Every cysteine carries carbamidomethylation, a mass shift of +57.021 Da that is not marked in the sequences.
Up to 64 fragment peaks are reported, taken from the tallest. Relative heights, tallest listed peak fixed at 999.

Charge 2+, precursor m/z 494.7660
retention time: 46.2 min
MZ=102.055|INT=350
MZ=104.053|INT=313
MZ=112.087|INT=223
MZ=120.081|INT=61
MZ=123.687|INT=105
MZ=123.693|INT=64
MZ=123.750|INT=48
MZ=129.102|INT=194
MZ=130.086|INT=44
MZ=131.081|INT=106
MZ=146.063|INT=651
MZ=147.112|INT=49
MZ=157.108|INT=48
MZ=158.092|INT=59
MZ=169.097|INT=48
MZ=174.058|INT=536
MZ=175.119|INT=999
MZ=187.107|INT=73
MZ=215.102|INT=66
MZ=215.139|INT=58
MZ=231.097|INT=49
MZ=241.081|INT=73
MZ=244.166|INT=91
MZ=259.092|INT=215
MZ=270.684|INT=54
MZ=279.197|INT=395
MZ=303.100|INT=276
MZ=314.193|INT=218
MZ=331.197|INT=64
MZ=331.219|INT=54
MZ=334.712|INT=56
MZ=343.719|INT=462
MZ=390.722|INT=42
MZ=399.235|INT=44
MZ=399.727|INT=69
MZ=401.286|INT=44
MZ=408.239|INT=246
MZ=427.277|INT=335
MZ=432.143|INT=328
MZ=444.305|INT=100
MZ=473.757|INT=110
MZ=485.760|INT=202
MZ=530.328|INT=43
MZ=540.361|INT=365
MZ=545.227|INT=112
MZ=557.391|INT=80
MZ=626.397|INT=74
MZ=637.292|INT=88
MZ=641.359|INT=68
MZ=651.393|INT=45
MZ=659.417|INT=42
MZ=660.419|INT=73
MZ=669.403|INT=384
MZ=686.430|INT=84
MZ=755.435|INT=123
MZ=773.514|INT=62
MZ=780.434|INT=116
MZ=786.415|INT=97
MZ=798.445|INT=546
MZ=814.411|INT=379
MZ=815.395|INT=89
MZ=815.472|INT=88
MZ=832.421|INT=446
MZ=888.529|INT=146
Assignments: 175.119 -> y1 +R; 331.219 -> y2 +R; 444.305 -> y3 +L; 557.391 -> y4 +L; 279.197 -> y4^2; 686.430 -> y5 +E; 343.719 -> y5^2; 815.472 -> y6 +E; 408.239 -> y6^2; 174.058 -> b1 +[Acetyl]-M; 303.100 -> b2 +E; 432.143 -> b3 +E; 545.227 -> b4 +L; 814.411 -> b6 +LR; 157.108 -> y1-H2O; 158.092 -> y1-NH3; 314.193 -> y2-NH3; 427.277 -> y3-NH3; 540.361 -> y4-NH3; 270.684 -> y4-NH3^2; 669.403 -> y5-NH3; 334.712 -> y5-H2O^2; 798.445 -> y6-NH3; 399.235 -> y6-H2O^2; 399.727 -> y6-NH3^2; 146.063 -> a1; 786.415 -> a6; 485.760 -> precursor-H2O^2; 231.097 -> int(EE-CO); 241.081 -> int(EE-H2O); 259.092 -> int(EE); 102.055 -> immonium E; 104.053 -> immonium M; 112.087 -> immonium R-NH3
Likeliest peptide: [Acetyl]-MEELLRR
Assignment confidence: 0.99
PTMs: acetylation on the N-terminus
Precursor mass error: +0.3 ppm
Cleavages seen: 6 of 6
Order not shown by the fragments: none

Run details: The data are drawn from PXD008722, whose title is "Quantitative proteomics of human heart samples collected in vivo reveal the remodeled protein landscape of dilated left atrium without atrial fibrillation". Source species: Homo sapiens. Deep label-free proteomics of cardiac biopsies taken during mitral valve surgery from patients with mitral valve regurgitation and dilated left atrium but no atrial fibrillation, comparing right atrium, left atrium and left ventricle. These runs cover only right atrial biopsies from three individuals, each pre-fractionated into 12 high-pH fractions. Experimental condition: material: right atrium biopsy; clinical group: mitral valve regurgitation; fraction: 4. The protease used was trypsin. Fragment spectra were generated by HCD and measured on Q Exactive.